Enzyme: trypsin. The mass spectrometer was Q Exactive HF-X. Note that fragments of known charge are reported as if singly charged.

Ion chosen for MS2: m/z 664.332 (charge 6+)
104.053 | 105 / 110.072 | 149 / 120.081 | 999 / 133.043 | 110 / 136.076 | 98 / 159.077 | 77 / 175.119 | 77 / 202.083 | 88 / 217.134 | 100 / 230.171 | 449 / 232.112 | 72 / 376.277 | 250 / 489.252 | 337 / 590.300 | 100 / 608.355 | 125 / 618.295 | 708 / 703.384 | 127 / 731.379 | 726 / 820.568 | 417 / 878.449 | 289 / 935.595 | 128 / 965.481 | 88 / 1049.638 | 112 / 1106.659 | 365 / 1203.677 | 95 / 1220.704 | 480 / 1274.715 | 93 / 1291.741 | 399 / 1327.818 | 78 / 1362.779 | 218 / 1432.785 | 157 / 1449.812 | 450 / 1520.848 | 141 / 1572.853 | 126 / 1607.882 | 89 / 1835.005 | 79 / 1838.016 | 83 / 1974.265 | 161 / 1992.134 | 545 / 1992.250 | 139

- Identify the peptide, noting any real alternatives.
  (+229.16)-GSDELFSTC(+57.02)VTNGPFIMSSNSASAANGNDSK(+229.16)K(+229.16)
Conf.: almost certain

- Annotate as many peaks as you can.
  376.28 is y1, 820.57 is y3, 935.60 is y4, 1049.64 is y5, 1106.66 is y6, 1220.70 is y7, 1291.74 is y8, 1362.78 is y9, 1449.81 is y10, 1520.85 is y11, 1607.88 is y12, 489.25 is b3, 618.30 is b4, 731.38 is b5, 878.45 is b6, 965.48 is b7, 1203.68 is y7-NH3, 1274.72 is y8-NH3, 1432.79 is y10-NH3, 590.30 is a4, 703.38 is a5, 159.08 is int(SA), 202.08 is int(SN), 104.05 is immonium M, 120.08 is immonium F, 133.04 is immonium C(cam), 230.17 is cleaved tag

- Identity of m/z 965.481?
  m/z 965.481 is due to b7, that is, the first 7 residues (GSDELFS), charge 1+.

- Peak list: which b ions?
  b3, b4, b5, b6 and b7.

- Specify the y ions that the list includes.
  y1, y3, y4, y5, y6, y7, y8, y9, y10, y11 and y12.